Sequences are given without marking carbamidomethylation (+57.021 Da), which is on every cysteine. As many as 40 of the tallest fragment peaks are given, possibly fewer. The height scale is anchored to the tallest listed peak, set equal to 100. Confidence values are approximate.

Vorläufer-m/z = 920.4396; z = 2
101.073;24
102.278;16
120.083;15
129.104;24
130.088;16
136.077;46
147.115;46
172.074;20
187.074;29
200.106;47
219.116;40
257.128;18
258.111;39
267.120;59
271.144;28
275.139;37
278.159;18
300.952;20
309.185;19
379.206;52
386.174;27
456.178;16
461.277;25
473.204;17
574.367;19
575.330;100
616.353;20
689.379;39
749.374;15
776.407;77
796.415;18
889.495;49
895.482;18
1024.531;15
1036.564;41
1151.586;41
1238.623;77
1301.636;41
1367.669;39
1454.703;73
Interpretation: ADAQSESDFLSNPVTMK
Posterior probability: 99%
Also possible: none close
Molecular formula: C77H122N20O30S
Monoisotopic mass: 1838.8356 Da
Mass error: +15.8 ppm
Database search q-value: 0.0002
Neutral mass: 1838.865 Da
Stretches of unproven order: A1-D2, P13-V14
Marked peaks: 101.073: immonium Q, 120.083: immonium F, 129.104: y1-H2O, 130.088: y1-NH3, 147.115: y1, 187.074: b2, 200.106: internal-AQ, 258.111: b3, 278.159: y2, 379.206: y3, 386.174: b4, 456.178: b5-NH3, 473.204: b5, 575.330: y5, 689.379: y6, 776.407: y7, 889.495: y8, 1036.564: y9, 1151.586: y10, 1238.623: y11, 1367.669: y12, 1454.703: y13

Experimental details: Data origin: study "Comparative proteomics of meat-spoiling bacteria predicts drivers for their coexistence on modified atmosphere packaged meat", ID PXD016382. The sample: material: bacterial cells; medium: meat simulation medium; time: exponential growth phase. Cleaved with trypsin. Which instrument and fragmentation? Q Exactive HF-X and HCD.